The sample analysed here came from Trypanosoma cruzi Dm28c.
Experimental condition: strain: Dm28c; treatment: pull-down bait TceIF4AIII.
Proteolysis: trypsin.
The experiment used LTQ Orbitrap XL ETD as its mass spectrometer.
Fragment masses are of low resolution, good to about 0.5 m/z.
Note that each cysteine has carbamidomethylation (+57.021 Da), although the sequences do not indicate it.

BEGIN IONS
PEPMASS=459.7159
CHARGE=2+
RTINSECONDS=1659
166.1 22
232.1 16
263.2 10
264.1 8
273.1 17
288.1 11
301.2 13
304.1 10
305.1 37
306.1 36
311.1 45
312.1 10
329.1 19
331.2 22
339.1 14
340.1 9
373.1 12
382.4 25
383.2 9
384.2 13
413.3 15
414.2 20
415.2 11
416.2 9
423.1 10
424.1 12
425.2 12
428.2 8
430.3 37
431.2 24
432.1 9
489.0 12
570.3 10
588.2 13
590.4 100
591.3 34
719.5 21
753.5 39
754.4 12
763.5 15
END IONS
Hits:
* [Formyl]-HYCVVGR (90%)
Modifications: formylation on the N-terminus; Calculated monoisotopic mass: 917.4178 Da; Intensity explained: 50%; Backbone bonds with an ion: 5 of 6
What each peak is: b1 166.1, y2 232.1, a2 301.2, b2-H2O 311.1, b2 329.1, y3 331.2, y4 430.3, b3 489.0, b4-H2O 570.3, b4 588.2, y5 590.4, y5 iso1 591.3, y6 753.5, y6 iso1 754.4